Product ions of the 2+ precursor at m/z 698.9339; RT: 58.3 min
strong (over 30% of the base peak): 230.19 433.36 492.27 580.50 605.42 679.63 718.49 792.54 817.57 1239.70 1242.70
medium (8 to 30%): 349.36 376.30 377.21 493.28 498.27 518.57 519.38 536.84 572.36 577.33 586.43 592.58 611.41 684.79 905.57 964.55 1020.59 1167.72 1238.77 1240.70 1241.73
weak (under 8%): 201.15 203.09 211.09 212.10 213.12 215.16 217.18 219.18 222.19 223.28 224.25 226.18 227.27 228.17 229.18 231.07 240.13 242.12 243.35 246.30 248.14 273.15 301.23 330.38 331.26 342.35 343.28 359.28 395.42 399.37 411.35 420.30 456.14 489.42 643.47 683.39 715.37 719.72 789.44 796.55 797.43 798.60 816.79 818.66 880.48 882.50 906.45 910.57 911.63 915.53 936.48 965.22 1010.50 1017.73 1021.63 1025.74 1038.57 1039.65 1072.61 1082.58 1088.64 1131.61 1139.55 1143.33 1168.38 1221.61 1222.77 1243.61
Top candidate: (tmt)-FDIIVFGK(tmt)
Probability correct: 99%
Modifications: a TMT 6/10/11-plex tag on the N-terminus and a TMT 6/10/11-plex tag on K8
Theoretical neutral mass: 1395.8532 Da
Mass error: +0.1 ppm
Intensity explained: 52%
Backbone bonds with an ion: 7 of 7
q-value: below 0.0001
From protein: P2X purinoceptor 4 (P2rx4, Q9JJX6)
Protein positions: 319-326
Stretches of unproven order: none
Annotated peaks: 349.36: a1 | 359.28: y1-NH3 | 376.30: y1 | 377.21: b1 | 433.36: y2 | 492.27: b2 | 493.28: b2 M+1 | 577.33: a3 | 580.50: y3 | 605.42: b3 | 679.63: y4 | 718.49: b4 | 792.54: y5 | 817.57: b5 | 818.66: b5 M+1 | 905.57: y6 | 906.45: y6 M+1 | 964.55: b6 | 1020.59: y7 | 1021.63: b7

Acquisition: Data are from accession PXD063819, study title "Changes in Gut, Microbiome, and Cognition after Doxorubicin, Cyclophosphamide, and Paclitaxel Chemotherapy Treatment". Sample origin: Mus musculus. Protease for the digest: trypsin. Recorded on Orbitrap Eclipse. Fragment masses are of low resolution, good to about 0.5 m/z.